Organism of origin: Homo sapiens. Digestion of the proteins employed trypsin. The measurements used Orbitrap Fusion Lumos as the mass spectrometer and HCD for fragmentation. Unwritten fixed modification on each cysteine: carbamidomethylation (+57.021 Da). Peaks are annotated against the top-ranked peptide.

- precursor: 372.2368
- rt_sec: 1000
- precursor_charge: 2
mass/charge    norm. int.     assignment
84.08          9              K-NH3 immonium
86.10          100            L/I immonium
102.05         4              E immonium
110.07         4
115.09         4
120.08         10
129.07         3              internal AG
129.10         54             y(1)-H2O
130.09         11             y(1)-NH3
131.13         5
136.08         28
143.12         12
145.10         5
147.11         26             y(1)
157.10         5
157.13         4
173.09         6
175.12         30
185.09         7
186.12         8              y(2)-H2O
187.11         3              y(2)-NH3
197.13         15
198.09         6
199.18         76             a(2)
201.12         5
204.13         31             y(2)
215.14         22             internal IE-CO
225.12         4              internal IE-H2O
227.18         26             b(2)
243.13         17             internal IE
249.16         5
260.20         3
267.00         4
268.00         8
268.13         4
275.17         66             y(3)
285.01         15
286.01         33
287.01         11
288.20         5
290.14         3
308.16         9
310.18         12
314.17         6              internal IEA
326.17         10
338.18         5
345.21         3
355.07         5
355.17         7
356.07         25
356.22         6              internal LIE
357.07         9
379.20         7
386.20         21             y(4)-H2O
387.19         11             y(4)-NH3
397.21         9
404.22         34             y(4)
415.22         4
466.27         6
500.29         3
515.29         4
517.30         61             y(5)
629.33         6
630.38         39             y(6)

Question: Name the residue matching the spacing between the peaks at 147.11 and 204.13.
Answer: A residue mass of 57.02, that of glycine (G), matches the observed gap of 57.02.

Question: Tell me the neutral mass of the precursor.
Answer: From (m/z − 1.00728) × 2 we get 742.459 Da.

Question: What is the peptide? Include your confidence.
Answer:
1. ILIEAGK | 99%